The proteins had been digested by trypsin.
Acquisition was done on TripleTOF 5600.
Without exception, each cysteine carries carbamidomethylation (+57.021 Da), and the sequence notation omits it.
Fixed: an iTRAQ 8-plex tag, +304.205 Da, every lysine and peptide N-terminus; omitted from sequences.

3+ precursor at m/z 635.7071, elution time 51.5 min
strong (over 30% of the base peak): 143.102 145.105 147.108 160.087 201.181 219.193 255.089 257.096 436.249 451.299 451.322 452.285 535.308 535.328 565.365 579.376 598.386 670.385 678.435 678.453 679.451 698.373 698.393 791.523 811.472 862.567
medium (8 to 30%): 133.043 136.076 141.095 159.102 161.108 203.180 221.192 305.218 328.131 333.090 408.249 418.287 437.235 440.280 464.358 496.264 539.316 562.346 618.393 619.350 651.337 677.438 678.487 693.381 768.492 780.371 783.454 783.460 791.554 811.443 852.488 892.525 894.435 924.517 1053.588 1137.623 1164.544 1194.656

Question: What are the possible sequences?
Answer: FILLACDGLFK
Match probability: 99%

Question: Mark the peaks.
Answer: 451.322 (y1 +K), 598.386 (y2 +F), 768.492 (y4 +GL), 452.285 (b1 +F), 565.365 (b2 +I), 678.453 (b3 +L), 791.523 (b4 +L), 862.567 (b5 +A), 1137.623 (b7 +CD), 1194.656 (b8 +G), 133.043 (immonium C(cam))

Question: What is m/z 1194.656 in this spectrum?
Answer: The peak at m/z 1194.656 is assigned to b8, which represents the first 8 residues (FILLACDG), charge 1+.

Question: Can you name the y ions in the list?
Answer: y1, y2 and y4.

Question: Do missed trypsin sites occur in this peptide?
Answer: Missed cleavages: none.